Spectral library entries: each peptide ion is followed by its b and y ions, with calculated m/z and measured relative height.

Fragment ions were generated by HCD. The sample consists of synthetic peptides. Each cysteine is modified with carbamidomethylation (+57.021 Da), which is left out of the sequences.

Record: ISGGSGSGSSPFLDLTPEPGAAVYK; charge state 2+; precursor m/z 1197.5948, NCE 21
mz 931.488 intens 1000 (y9)
mz 705.393 intens 500 (y7)
mz 1032.536 intens 390 (y10)
mz 1463.701 intens 390 (b16)
mz 1617.852 intens 310 (y15)
mz 1260.647 intens 250 (y12)
mz 777.337 intens 240 (b10)
mz 1097.537 intens 200 (y23 2+)
mz 1362.654 intens 200 (b15)
mz 1689.797 intens 170 (b18)
mz 1145.620 intens 160 (y11)
mz 1134.543 intens 150 (b13)
mz 1249.570 intens 150 (b14)
mz 310.176 intens 130 (y2)
mz 1373.731 intens 90 (y13)
mz 1704.884 intens 90 (y16)
mz 480.282 intens 80 (y4)
mz 690.305 intens 70 (b9)
mz 996.999 intens 70 (y20 2+)
mz 1021.458 intens 70 (b12)
mz 409.245 intens 60 (y3)
mz 1141.053 intens 60 (y24 2+)
mz 1069.026 intens 50 (y22 2+)
mz 1848.938 intens 50 (y18)
mz 147.113 intens 40 (y1)
mz 546.252 intens 30 (b7)
mz 968.489 intens 30 (y19 2+)
mz 1040.515 intens 30 (y21 2+)
mz 459.220 intens 20 (b6)
mz 551.319 intens 20 (y5)
mz 603.273 intens 20 (b8)
mz 834.436 intens 20 (y8)
mz 1520.800 intens 20 (y14)
mz 1914.908 intens 20 (b21)
mz 1985.945 intens 20 (b22)
mz 852.946 intens 10 (y16 2+)
mz 924.973 intens 10 (y18 2+)

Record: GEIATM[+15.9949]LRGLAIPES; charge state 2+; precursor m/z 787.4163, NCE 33
mz 332.145 intens 1000 (y3)
mz 1242.688 intens 330 (b12)
mz 1129.603 intens 150 (b11)
mz 235.092 intens 70 (y2)
mz 300.155 intens 40 (b3)
mz 187.071 intens 30 (b2)
mz 445.229 intens 30 (y4)
mz 1058.566 intens 20 (b10)
mz 1102.593 intens 20 (y10)
mz 1203.640 intens 20 (y11)
mz 371.193 intens 10 (b4)
mz 529.787 intens 10 (b10 2+)
mz 842.473 intens 10 (y8)
mz 888.461 intens 10 (b8)
mz 945.482 intens 10 (b9)
mz 955.557 intens 10 (y9)

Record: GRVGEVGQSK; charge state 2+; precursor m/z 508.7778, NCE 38
mz 147.113 intens 1000 (y1)
mz 499.262 intens 740 (b5)
mz 655.352 intens 620 (b7)
mz 234.145 intens 500 (y2)
mz 783.411 intens 350 (b8)
mz 598.331 intens 320 (b6)
mz 214.130 intens 100 (b2)
mz 419.225 intens 90 (y4)
mz 870.443 intens 90 (b9)
mz 704.357 intens 70 (y7)
mz 362.203 intens 60 (y3)
mz 370.220 intens 60 (b4)
mz 518.293 intens 60 (y5)

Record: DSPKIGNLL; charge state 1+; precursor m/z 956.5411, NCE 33
mz 541.298 intens 1000 (b5)
mz 754.482 intens 850 (y7)
mz 598.320 intens 300 (b6)
mz 428.214 intens 270 (b4)
mz 825.446 intens 230 (b8)
mz 712.362 intens 220 (b7)
mz 841.514 intens 190 (y8)
mz 657.429 intens 110 (y6)
mz 529.334 intens 90 (y5)
mz 300.119 intens 50 (b3)
mz 203.066 intens 10 (b2)
mz 245.186 intens 10 (y2)
mz 416.250 intens 10 (y4)

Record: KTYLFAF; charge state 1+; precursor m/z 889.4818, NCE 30
mz 653.366 intens 1000 (b5)
mz 724.403 intens 860 (b6)
mz 506.297 intens 750 (b4)
mz 393.213 intens 360 (b3)
mz 230.150 intens 310 (b2)
mz 384.192 intens 230 (y3)
mz 237.123 intens 200 (y2)

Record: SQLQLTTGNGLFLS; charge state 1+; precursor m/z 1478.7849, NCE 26
mz 1113.590 intens 1000 (b11)
mz 1000.506 intens 850 (b10)
mz 1260.658 intens 820 (b12)
mz 909.468 intens 660 (y9)
mz 808.420 intens 640 (y8)
mz 570.325 intens 620 (b5)
mz 671.372 intens 620 (b6)
mz 1373.742 intens 530 (b13)
mz 1022.552 intens 510 (y10)
mz 943.484 intens 470 (b9)
mz 457.241 intens 360 (b4)
mz 772.420 intens 300 (b7)
mz 216.098 intens 220 (b2)
mz 707.372 intens 210 (y7)

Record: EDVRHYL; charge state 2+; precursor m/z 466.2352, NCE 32
mz 637.305 intens 1000 (b5)
mz 500.246 intens 530 (b4)
mz 400.688 intens 420 (b6 2+)
mz 344.200 intens 390 (y5 2+)
mz 295.165 intens 330 (y2)
mz 687.394 intens 220 (y5)
mz 588.325 intens 190 (y4)
mz 319.156 intens 180 (b5 2+)
mz 802.421 intens 170 (y6)
mz 800.369 intens 140 (b6)
mz 132.102 intens 110 (y1)
mz 245.077 intens 90 (b2)
mz 401.714 intens 80 (y6 2+)
mz 432.224 intens 80 (y3)
mz 294.666 intens 10 (y4 2+)

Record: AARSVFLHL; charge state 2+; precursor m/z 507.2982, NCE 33
mz 745.436 intens 1000 (b7)
mz 269.161 intens 340 (y2)
mz 632.352 intens 330 (b6)
mz 441.751 intens 150 (b8 2+)
mz 485.283 intens 50 (b5)
mz 299.183 intens 30 (b3)
mz 715.414 intens 30 (y6)
mz 132.102 intens 20 (y1)
mz 382.245 intens 20 (y3)
mz 882.494 intens 20 (b8)
mz 143.081 intens 10 (b2)
mz 316.679 intens 10 (b6 2+)

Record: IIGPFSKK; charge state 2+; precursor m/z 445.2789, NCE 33
mz 663.382 intens 1000 (y6)
mz 776.466 intens 230 (y7)
mz 147.113 intens 180 (y1)
mz 227.175 intens 130 (b2)
mz 275.208 intens 130 (y2)
mz 362.240 intens 120 (y3)
mz 606.361 intens 100 (y5)
mz 332.195 intens 60 (y6 2+)
mz 303.684 intens 50 (y5 2+)
mz 388.737 intens 50 (y7 2+)
mz 509.308 intens 40 (y4)
mz 284.197 intens 20 (b3)